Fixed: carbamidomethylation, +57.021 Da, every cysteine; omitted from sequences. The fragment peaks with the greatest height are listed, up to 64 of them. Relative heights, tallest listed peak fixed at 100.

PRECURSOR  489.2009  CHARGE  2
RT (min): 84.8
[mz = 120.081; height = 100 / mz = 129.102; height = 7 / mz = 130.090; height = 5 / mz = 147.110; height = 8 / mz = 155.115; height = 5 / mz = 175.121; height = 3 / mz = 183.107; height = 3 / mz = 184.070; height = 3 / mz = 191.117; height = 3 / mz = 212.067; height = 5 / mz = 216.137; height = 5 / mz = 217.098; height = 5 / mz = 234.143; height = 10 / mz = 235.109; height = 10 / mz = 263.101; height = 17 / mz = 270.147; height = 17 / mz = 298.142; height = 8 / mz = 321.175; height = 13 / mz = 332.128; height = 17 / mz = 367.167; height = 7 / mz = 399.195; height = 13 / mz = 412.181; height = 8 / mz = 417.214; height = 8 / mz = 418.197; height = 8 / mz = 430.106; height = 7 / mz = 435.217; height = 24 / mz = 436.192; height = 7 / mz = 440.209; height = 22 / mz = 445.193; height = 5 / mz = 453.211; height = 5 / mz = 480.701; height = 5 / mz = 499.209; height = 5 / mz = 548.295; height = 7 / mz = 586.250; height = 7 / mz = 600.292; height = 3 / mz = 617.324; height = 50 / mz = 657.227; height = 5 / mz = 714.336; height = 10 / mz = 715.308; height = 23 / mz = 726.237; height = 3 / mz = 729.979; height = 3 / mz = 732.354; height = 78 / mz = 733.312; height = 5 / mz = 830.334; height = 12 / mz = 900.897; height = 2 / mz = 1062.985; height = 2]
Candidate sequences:
1. FDS(+79.97)INSSK (confidence 0.99)
Mods: phosphorylation on S3; Monoisotopic mass: 976.3903 Da; Explained intensity: 76%; Cleavages seen: 7 of 7; Measured neutral mass: 976.387 Da; Order not shown by the fragments: none
Explained peaks: y1 = 147.110, y2 = 234.143, y3 = 321.175, y4 = 435.217, y5 = 548.295, y6 = 715.308, y7 = 830.334, b2 = 263.101, b3 = 430.106, b5 = 657.227, y1-H2O = 129.102, y2-H2O = 216.137, y4-H2O = 417.214, y4-NH3 = 418.197, y6-H3PO4 = 617.324, y7-H3PO4 = 732.354, b3-H3PO4 = 332.128, b6-H2O = 726.237, b7-H3PO4 = 733.312, a2 = 235.109, precursor-H3PO4²⁺ = 440.209, Imm-F = 120.081

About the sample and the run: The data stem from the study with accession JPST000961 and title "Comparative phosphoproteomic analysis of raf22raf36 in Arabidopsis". The analysed material came from Arabidopsis thaliana. The proteins had been digested by trypsin. MS/MS acquired on TripleTOF 5600.